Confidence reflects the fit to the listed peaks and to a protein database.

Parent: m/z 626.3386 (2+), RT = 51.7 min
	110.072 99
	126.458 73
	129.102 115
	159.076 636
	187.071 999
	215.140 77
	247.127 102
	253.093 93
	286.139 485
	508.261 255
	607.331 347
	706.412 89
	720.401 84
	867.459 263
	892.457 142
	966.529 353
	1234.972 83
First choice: DAVVVRHDLLD [0.99]
Mods: none; Theoretical neutral mass: 1250.6619 Da; Precursor mass error: +0.6 ppm; Explained intensity: 80%; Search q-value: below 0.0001; Observed mass: 1250.663 Da; Residues whose order the peaks leave open: D1-A2, V5-D8, L10-D11
Annotated peaks: imm. H (110.072); a2 (159.076); b2 (187.071); y2 (247.127); int HD (253.093); b3 (286.139); int VRHD (508.261); y7 (867.459); b8 (892.457); y8 (966.529)

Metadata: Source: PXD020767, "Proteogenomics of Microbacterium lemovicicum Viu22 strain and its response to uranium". Organism: Microbacterium sp. LEw-1055. Sample conditions: strain: Viu22. Proteolysis was carried out with trypsin. Spectra were acquired on Q Exactive HF.